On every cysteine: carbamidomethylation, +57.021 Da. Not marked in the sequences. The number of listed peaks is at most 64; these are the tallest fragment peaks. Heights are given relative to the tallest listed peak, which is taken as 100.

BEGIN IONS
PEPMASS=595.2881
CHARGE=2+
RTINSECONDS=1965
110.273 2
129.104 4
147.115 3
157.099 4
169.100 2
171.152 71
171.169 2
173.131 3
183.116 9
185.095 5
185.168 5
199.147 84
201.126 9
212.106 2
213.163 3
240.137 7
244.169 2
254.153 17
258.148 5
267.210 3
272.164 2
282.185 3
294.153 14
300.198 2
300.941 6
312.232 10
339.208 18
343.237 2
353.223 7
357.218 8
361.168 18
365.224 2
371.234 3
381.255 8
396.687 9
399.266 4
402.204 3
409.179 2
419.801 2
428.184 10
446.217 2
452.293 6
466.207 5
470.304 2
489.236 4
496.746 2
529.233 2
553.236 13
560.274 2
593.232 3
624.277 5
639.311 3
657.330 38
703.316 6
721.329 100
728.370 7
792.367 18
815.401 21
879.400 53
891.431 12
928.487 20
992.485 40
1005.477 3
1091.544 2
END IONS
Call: SPNPENADAFK
Posterior probability: 90%
Alternatives: nothing close
Molecular formula: C51H76N14O19
Monoisotopic mass: 1188.5411 Da
Mass error: +17.2 ppm
Bonds covered: 4 of 10
Explained peaks: y1+ (147.115), y3+ (365.224), y8+ (891.431), y8++ (446.217), y9+ (1005.477), b2+ (185.095), y1-H2O+ (129.104), a2+ (157.099)

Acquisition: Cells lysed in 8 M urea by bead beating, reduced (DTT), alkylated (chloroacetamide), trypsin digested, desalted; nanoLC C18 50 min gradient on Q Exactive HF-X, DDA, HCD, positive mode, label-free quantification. Sample details: material: bacterial cells; medium: meat simulation medium; time: exponential growth phase. Digestion was done with trypsin. Mass spectrometer: Q Exactive HF-X. Fragmentation method: HCD.